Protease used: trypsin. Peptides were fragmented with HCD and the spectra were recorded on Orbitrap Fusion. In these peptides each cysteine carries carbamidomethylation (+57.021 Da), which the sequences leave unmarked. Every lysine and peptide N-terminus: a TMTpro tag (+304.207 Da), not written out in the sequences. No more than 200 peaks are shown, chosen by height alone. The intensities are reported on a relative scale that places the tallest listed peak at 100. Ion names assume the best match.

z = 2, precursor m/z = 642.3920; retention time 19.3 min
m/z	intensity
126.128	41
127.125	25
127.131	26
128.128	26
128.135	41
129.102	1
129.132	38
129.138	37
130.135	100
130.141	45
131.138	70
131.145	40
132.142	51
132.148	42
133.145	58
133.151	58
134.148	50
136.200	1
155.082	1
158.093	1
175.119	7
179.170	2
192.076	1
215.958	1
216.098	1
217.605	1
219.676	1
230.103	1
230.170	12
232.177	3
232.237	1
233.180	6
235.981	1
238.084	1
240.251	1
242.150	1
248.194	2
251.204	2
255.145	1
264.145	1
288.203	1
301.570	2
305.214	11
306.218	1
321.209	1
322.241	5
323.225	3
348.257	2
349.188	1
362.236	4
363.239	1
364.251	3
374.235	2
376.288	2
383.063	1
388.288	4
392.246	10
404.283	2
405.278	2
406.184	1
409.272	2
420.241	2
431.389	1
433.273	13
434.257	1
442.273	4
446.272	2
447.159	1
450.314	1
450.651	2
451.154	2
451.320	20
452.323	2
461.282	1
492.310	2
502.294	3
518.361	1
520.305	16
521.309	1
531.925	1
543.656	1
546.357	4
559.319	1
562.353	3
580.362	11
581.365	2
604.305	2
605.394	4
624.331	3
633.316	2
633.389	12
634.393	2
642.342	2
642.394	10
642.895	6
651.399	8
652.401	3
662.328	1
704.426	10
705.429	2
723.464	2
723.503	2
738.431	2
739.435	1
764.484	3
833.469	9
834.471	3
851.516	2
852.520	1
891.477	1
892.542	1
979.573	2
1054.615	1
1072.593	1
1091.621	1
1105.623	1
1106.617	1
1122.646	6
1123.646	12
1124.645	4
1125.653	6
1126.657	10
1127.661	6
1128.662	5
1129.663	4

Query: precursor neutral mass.
Evaluating 2 × (m/z − 1.00728) gives 1282.769 Da.

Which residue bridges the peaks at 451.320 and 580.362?
The spacing of 129.042 matches glutamate (E), whose residue mass is 129.043.

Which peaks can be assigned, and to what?
y1 +K = 451.32; y2 +E = 580.36; y3 +A = 651.40; y6 +GLA = 892.54; b1 +S = 392.25; b3 +GL = 562.35; b4 +A = 633.39; b5 +A = 704.43; b6 +E = 833.47; a1 = 364.25; a4 = 605.39; parent^2 = 642.39; int. GLA = 242.15; whole tag = 305.21; reporter = 126.13; reporter = 127.13; reporter = 127.13; reporter = 128.13; reporter = 128.14; reporter = 129.13; reporter = 129.14; reporter = 130.14; reporter = 130.14; reporter = 131.14; reporter = 131.15; reporter = 132.14; reporter = 132.15; reporter = 133.15; reporter = 133.15; reporter = 134.15; whole tag+i = 306.22; y1+i = 452.32; y2+i = 581.37; b4+i = 634.39; parent^2+i = 642.90; y3+i = 652.40; b5+i = 705.43; b6+i = 834.47

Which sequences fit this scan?
SGLAAEK
Match probability: 90%
Alternatives: nothing close

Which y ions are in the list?
y1, y2, y3 and y6.